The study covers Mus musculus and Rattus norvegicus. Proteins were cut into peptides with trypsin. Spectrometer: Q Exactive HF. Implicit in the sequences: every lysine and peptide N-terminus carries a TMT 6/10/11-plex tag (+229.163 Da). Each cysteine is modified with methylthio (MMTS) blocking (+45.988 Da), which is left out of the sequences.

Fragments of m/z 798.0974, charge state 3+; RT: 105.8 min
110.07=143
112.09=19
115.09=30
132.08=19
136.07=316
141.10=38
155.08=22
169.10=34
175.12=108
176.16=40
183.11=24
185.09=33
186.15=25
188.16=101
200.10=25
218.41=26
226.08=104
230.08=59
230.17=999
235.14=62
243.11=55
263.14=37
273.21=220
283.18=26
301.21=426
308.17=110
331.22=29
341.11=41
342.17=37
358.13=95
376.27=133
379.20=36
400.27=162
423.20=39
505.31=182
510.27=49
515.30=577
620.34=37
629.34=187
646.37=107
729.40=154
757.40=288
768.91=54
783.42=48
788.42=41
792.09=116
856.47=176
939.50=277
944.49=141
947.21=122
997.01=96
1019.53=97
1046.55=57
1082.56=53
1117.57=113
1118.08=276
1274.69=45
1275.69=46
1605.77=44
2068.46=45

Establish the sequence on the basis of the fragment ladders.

Precursor m/z 798.0974, charge 3+, neutral mass 2391.270 Da.

Reading from the C-terminal end, the y series starts at water plus a proton (19.018):
y1 376.27: +357.25 = K(+229.16)
y2 505.31: +129.04 = E
y3 620.34: +115.03 = D
y? 1274.69: +654.35 = an unread stretch
Difference between MH+ and the last y ion: 1117.59 = an unread stretch

b series from the N-terminal end, starting value H+ (1.007):
b1 301.21: +300.20 = A with the terminal +229.16
b2 400.27: +99.06 = V
b3 515.30: +115.03 = D
b4 629.34: +114.04 = N
b5 757.40: +128.06 = Q
b6 856.47: +99.07 = V
b7 1019.53: +163.06 = Y

Given the precursor mass, the b ion at 1019.53 and the y ion at 1274.69 break bonds that are 99.06 apart: V

Sequence with mass gaps: AVDNQVYV[gap 654.35]DEK.

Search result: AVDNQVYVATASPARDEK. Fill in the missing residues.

ATASPAR accounts for the 654.35 gap (calc. 654.345).
Peptide mass: 2391.280 Da (calculated).

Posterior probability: 99%
Annotation: y1 376.27 | y2 505.31 | y3 620.34 | y10 1274.69 | y12++ 768.91 | y15++ 939.50 | y16++ 997.01 | y17++ 1046.55 | b1 301.21 | b2 400.27 | b3 515.30 | b4 629.34 | b5 757.40 | b6 856.47 | b7 1019.53 | b16++ 944.49 | a1 273.21 | a5 729.40 | precursor-H2O+++ 792.09 | PA-CO internal 141.10 | PA internal 169.10 | SP internal 185.09 | DN internal 230.08 | VY-CO internal 235.14 | NQ internal 243.11 | VY internal 263.14 | NQV internal 342.17 | DNQ internal 358.13 | R-NH3 immonium 112.09 | Y immonium 136.07 | intact tag 230.17 | y10 iso1 1275.69